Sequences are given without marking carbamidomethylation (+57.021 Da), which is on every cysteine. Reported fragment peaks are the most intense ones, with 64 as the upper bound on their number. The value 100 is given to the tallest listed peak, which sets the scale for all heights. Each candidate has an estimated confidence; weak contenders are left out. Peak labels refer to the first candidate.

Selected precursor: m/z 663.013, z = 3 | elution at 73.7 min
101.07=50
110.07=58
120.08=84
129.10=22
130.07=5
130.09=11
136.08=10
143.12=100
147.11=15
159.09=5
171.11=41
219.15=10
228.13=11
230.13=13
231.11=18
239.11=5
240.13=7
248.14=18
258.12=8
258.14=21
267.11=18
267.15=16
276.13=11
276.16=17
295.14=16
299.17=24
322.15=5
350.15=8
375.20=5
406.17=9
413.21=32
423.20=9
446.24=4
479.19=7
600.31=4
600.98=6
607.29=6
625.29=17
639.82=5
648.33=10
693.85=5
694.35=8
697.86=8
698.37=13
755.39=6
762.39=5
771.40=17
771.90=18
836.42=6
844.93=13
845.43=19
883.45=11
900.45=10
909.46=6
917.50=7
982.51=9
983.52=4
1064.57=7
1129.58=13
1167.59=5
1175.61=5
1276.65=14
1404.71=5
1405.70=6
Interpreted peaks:
  147.11 y1
  276.16 y2
  413.21 y3
  625.29 y5
  1167.59 y10
  648.33 y11^2+
  697.86 y12^2+
  771.40 y13^2+
  844.93 y14^2+
  171.11 b2
  299.17 b3
  446.24 b4
  129.10 y1-H2O
  130.09 y1-NH3
  258.14 y2-H2O
  607.29 y5-H2O
  639.82 y11-NH3^2+
  762.39 y13-H2O^2+
  836.42 y14-NH3^2+
  900.45 y15-NH3^2+
  143.12 a2
  228.13 internal VQ
  239.11 internal HE-CO
  248.14 internal QF-CO
  267.11 internal HE
  267.15 internal FF-CO
  276.13 internal QF
  295.14 internal FF
  350.15 internal PDH
  375.20 internal VQF
  423.20 internal QFF
  479.19 internal PDHE
  101.07 immonium Q
  110.07 immonium H
  120.08 immonium F
  698.37 y12^2+ iso1
  771.90 y13^2+ iso1
  845.43 y14^2+ iso1
Likeliest peptide: AVQFFVQALRMAPDHEK
Confidence: 99%
Other contenders: none close
Modifications: none
Monoisotopic mass: 1986.0146 Da
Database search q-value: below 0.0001
Observed mass: 1986.017 Da
Order taken from the database: A1-V2, A8-A12, P13-D14

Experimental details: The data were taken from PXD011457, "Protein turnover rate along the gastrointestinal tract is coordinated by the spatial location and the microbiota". Source species: Mus musculus. The protease used was trypsin. For these spectra the fragmentation method was HCD.